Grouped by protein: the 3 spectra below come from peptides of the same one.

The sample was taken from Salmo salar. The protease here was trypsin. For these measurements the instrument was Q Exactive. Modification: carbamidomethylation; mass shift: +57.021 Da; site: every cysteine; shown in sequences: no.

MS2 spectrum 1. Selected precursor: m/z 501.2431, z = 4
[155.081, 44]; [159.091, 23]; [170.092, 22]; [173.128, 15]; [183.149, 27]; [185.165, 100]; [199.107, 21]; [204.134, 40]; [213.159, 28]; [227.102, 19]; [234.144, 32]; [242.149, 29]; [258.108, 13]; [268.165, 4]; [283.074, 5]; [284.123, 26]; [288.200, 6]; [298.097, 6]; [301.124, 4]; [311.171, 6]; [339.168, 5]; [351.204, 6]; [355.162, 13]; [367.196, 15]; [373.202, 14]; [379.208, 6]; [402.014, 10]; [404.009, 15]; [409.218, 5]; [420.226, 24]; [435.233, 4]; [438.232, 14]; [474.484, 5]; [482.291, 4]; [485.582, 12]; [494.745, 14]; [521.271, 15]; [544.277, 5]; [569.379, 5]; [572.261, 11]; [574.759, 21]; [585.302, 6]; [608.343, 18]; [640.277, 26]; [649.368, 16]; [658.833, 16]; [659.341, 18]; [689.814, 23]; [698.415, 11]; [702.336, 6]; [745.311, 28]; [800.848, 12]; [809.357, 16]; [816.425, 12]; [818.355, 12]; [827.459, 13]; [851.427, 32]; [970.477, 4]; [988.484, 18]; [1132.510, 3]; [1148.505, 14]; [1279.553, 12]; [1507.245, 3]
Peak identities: 185.165 a2+, 155.081 internal GP, 851.427 y7+, 234.144 y2+, 213.159 b2+, 284.123 internal GPE, 640.277 y10++, 420.226 y3+, 689.814 y11++, 159.091 imm W, 199.107 internal PE-CO, 574.759 y9++, 227.102 internal PE, 988.484 y8+, 649.368 y5+, 809.357 y13-H2O++, 521.271 y4+, 494.745 y8++, 1148.505 y9+, 258.108 internal EQ, 355.162 internal PEQ, 818.355 y13++, 1279.553 y10+, 298.097 internal CH, 970.477 y8-H2O+
Sequence: LVGPEQVMCHSDKTWSK, 99%

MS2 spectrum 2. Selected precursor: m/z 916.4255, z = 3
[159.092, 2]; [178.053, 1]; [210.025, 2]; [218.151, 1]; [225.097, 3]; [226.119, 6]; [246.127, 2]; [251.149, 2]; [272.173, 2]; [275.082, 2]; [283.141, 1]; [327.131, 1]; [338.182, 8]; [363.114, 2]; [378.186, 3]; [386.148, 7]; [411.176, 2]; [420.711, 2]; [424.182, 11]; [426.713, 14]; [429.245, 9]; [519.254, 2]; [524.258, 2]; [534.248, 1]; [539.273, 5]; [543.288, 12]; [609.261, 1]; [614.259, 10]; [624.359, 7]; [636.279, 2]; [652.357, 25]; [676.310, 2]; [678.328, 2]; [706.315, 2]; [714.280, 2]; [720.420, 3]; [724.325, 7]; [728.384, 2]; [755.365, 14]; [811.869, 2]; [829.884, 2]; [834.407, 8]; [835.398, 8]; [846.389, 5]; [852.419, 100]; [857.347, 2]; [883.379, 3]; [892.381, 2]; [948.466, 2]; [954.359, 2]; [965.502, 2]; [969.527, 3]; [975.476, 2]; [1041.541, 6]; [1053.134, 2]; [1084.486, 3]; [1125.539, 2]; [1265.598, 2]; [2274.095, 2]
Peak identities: 852.419 y8+, 652.357 b5+, 755.365 y7+, 426.713 y8++, 543.288 y5+, 424.182 internal PPDN, 614.259 internal PQCID, 429.245 y4+, 835.398 y8-NH3+, 338.182 internal SHI, 834.407 y8-H2O+, 386.148 internal PQC, 624.359 a5+, 226.119 internal PQ, 539.273 b4+, 225.097 internal SH, 883.379 b14-NH3++, 378.186 y7++, 965.502 y9+, 524.258 internal WSHI, 251.149 internal HI, 1125.539 y10+, 519.254 b8++, 811.869 b13++, 1265.598 b10+, 948.466 y9-NH3+, 275.082 internal NC, 159.092 imm W, 411.176 internal WSH, 327.131 internal PDN, 609.261 internal PDNPNA, 283.141 internal PNA, 218.151 y2+
Sequence: KWSHIPQCIDENNCIPPDNPNAK, 99%

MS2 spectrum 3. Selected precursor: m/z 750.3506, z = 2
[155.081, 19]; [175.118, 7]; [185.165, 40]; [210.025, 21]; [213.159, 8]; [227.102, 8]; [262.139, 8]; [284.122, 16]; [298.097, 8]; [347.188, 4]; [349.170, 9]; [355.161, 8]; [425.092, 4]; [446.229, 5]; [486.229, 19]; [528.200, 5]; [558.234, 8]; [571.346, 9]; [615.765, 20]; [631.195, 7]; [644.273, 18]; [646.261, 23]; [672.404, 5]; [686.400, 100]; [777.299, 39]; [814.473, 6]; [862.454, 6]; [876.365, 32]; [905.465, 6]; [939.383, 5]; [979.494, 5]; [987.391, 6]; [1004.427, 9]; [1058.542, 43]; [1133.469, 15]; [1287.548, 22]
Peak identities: 185.165 a2+, 777.299 y6+, 876.365 y7+, 646.261 y5+, 1287.548 y11+, 615.765 y10++, 486.229 y4+, 155.081 internal GP, 644.273 y11++, 284.122 internal GPE, 1133.469 y9+, 349.170 y3+, 1004.427 y8+, 227.102 internal PE, 262.139 y2+, 355.161 internal PEQ, 298.097 internal CH, 558.234 y9-H2O++, 213.159 b2+, 987.391 y8-NH3+
Sequence: LVGPEQVMCHSDK, 99%

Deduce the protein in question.
Complement factor H-like (LOC106598656, A0ABM3EHC4).

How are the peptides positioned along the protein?
KWSHIPQCIDENNCIPPDNPNAK (84-106), LVGPEQVMCHSDK (1258-1270), LVGPEQVMCHSDKTWSK (1258-1274).

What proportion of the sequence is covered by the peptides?
The peptides include 40 of the 1299 residues of the protein (3%).